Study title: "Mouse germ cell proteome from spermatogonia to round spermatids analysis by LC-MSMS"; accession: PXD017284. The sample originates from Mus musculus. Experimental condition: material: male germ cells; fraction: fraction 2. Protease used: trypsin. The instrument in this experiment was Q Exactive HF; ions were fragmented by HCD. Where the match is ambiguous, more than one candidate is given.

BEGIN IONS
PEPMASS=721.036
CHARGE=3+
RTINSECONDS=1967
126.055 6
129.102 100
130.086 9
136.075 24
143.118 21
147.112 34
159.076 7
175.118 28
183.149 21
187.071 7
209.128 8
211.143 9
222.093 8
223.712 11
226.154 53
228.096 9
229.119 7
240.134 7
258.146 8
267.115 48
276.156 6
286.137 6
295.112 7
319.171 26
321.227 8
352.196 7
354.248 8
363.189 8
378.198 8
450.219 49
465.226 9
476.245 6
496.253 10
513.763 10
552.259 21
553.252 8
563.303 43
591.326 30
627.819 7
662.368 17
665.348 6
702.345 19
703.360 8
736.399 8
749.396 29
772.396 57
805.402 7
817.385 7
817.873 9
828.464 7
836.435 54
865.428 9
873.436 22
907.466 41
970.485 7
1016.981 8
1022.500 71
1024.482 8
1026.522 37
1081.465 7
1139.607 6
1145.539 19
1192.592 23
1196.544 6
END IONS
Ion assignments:
ion	m/z
y1-H2O	129.102
y10	1022.500
y8	836.435
b2	226.154
y4	450.219
y5	563.303
y9	907.466
b10	1026.522
y1	147.112
y7	749.396
y12	1192.592
y6	662.368
b10^2+	513.763
y1-NH3	130.086
b8-NH3	865.428
b3	354.248
b2-NH3	209.128
y3	363.189
y2-H2O	258.146
internal DA	187.071
internal AS	159.076
internal ID	229.119
b12^2+	627.819
b11	1139.607
internal GID	286.137
b9-H2O^2+	476.245
y2	276.156
Peptide: KPKPSENTSGIDASSVISSEK, probability 0.99
Modified residues: none
Molecular formula: C90H153N25O36
Calculated monoisotopic mass: 2160.0910 Da
Bonds covered: 14 of 20
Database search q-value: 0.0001
Neutral mass: 2160.086 Da
Order not fixed by the main ion series: K1-P2, P4-S9